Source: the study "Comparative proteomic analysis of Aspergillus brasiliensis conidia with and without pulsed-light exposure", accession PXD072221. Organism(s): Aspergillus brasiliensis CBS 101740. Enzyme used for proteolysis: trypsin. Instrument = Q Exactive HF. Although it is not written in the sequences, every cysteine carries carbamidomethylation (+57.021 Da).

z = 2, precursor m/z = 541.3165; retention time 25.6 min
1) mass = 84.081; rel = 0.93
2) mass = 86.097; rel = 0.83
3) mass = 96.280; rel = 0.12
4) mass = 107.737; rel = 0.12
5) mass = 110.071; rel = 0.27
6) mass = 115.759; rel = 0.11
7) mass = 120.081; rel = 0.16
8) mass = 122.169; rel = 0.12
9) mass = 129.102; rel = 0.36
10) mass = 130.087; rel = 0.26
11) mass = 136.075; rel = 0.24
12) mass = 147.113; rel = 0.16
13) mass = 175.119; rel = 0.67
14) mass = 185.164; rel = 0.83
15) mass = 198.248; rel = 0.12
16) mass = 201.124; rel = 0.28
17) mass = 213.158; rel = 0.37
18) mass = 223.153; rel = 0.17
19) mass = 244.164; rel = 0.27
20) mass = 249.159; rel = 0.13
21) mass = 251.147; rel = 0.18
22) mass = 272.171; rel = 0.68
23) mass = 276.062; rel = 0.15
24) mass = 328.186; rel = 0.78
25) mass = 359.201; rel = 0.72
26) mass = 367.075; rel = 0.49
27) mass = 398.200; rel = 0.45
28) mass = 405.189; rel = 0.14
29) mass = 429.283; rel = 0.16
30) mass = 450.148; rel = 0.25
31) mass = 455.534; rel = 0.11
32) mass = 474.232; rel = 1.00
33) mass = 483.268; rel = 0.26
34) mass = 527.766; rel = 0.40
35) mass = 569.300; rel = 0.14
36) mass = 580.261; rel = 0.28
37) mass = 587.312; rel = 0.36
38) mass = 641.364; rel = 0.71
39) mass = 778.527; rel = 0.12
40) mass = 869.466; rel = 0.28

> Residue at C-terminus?
K (lysine).

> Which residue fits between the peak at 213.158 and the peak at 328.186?
A gap of 115.028 fits aspartate (D), residue mass 115.027.

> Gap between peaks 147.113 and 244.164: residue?
Subtraction gives 97.051, which matches the residue mass of proline (P) (97.053).

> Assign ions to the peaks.
imm K-NH3 84.081
imm L/I 86.097
a2 185.164
b3 328.186
y6 641.364
internal PDGK 398.200
b2 213.158
y1-H2O 129.102
y8 869.466
y2 244.164
y9-NH3++ 483.268
y1-NH3 130.087
y1 147.113
y4 429.283

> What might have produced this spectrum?
1. VLDIPDGKPK (confidence 99%)

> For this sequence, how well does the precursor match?
Error +0.5 ppm vs. calculated m/z 541.3162.

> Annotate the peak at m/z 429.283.
That's y4 at m/z 429.283, in other words the last 4 residues (GKPK), charge 1+.